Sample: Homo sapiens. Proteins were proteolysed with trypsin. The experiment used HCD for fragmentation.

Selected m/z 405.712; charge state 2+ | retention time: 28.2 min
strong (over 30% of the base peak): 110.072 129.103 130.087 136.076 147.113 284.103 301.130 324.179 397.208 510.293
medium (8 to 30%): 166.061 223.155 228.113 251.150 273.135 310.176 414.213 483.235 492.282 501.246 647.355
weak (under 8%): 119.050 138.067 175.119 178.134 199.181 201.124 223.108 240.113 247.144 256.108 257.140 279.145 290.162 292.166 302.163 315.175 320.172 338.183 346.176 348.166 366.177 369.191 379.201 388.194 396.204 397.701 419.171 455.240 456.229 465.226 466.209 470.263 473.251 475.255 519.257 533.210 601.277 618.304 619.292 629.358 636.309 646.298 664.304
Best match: YHLSYK
Confidence: 0.98
Other contenders: none
Calculated mass: 809.4072 Da
Explained intensity: 80%
From protein: Tubulin polyglutamylase TTLL5 (TTLL5, Q6EMB2)
Protein's organism: Homo sapiens
Residues the ladder does not order: none
Peak identities: imm. H (110.072) | y1-H2O (129.103) | y1-NH3 (130.087) | imm. Y (136.076) | y1 (147.113) | internal-LS (201.124) | internal-HL-CO (223.155) | internal-HL (251.150) | a2 (273.135) | y2-H2O (292.166) | b2 (301.130) | y2 (310.176) | y5-H2O++ (315.175) | internal-HLS-H2O (320.172) | y5++ (324.179) | internal-HLS (338.183) | y3-H2O (379.201) | b3-H2O (396.204) | y3 (397.208) | b3 (414.213) | a4 (473.251) | b4-H2O (483.235) | y4-H2O (492.282) | b4 (501.246) | y4 (510.293) | b5-H2O (646.298) | y5 (647.355) | b5 (664.304)